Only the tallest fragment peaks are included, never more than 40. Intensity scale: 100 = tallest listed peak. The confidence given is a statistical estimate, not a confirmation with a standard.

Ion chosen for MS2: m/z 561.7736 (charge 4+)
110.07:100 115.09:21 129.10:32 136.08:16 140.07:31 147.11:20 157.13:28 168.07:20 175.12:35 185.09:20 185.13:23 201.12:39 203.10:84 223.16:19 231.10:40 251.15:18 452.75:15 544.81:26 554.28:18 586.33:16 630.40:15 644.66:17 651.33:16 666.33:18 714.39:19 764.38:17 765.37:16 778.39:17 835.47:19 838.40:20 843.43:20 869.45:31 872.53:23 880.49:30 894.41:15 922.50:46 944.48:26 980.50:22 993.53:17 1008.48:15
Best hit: TEELNREVAGHTEQLQM(ox)SR
ID confidence: 60%
Fragment ions: 175.12 y1, 778.39 y6, 1008.48 y8, 231.10 b2, 586.33 y5-CH4SO, 714.39 y6-CH4SO, 843.43 y7-CH4SO, 944.48 y8-CH4SO, 203.10 a2, 110.07 immonium H

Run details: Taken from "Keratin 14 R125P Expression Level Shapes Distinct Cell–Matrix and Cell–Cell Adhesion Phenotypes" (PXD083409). The origin of the sample is Homo sapiens. Sample details: material: integrin adhesion complexes from keratinocytes; time: 72 h culture; extract: DTBP-crosslinked integrin adhesion complex isolation, in-gel trypsin digestion. The peptides result from digestion with trypsin. Acquisition was done on Q Exactive HF.